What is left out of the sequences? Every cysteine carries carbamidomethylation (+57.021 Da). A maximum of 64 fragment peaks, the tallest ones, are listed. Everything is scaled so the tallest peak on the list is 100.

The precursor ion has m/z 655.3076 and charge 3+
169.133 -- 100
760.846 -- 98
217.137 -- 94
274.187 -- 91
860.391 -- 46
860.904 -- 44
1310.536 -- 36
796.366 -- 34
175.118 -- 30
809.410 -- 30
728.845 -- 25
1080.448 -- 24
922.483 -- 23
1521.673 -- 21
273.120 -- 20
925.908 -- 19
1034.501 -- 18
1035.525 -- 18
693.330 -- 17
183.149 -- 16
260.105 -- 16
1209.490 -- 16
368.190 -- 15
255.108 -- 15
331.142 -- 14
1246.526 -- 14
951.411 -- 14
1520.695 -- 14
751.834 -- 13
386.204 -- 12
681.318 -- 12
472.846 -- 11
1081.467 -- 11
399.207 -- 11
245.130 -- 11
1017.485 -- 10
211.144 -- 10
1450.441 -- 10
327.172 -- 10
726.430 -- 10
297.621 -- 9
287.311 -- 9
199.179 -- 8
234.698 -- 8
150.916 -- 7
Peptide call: IMGAAPITEEEENEM[+15.9949]KR (99%)
Modified residues: oxidation on M15
Elemental formula: C80H134N22O31S2
Monoisotopic mass: 1962.9027 Da
Precursor mass error: -0.9 ppm
Taxon: Bacillus atrophaeus
Order not fixed by the main ion series: G3-A4, P6-I7, N13-K16
Annotation: 175.118 y1 | 183.149 internal PI-CO | 211.144 internal PI | 217.137 a2 | 245.130 b2 | 260.105 internal MGA | 331.142 internal MGAA | 693.330 y5 | 728.845 y12-CH4SO^2+ | 751.834 y12-H2O^2+ | 760.846 y12^2+ | 796.366 y13^2+ | 860.391 y15^2+ | 925.908 y16^2+ | 951.411 y7 | 1080.448 y8 | 1209.490 y9 | 1310.536 y10 | 1520.695 y12

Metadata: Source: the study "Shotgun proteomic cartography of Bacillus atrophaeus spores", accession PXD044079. This one is from Bacillus atrophaeus ATCC 9372. Enzyme: trypsin. Instrument = Q Exactive HF.